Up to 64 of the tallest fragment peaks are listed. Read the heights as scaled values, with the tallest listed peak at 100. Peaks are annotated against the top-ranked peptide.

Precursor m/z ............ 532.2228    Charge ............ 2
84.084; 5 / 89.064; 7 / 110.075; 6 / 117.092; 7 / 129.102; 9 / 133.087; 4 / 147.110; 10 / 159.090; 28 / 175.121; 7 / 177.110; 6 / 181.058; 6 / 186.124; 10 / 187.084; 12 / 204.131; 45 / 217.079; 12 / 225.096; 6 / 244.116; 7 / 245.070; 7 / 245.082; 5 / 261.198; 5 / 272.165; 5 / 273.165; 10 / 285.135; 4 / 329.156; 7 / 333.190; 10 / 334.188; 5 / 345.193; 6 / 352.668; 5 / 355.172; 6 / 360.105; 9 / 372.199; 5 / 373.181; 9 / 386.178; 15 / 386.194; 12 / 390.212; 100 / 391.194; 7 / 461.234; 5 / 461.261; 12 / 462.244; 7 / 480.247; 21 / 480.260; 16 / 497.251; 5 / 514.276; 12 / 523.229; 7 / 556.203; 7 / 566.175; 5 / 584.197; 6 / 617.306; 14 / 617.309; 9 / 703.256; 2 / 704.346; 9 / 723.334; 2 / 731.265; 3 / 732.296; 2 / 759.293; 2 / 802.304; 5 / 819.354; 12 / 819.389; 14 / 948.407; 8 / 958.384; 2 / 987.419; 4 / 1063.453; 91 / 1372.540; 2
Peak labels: 175.121 = y1, 333.190 = y3, 480.260 = y4, 617.309 = y5, 704.346 = y6, 819.389 = y7, 948.407 = y8, 360.105 = b3, 584.197 = b5, 731.265 = b6, 802.304 = b7, 462.244 = y4-H2O, 566.175 = b5-H2O, 217.079 = a2, 556.203 = a5, 523.229 = precursor-H2O++, 1063.453 = precursor
Candidate peptides:
* DEDSHFASR (0.99)
Mods: none; Molecular formula: C43H62N14O18; Theoretical neutral mass: 1062.4367 Da; Mass error: -5.3 ppm; Explained intensity: 32%; Cleavages seen: 8 of 8; Measured neutral mass: 1062.431 Da; Order not fixed by the main ion series: none

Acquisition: Proteins were cut into peptides with trypsin.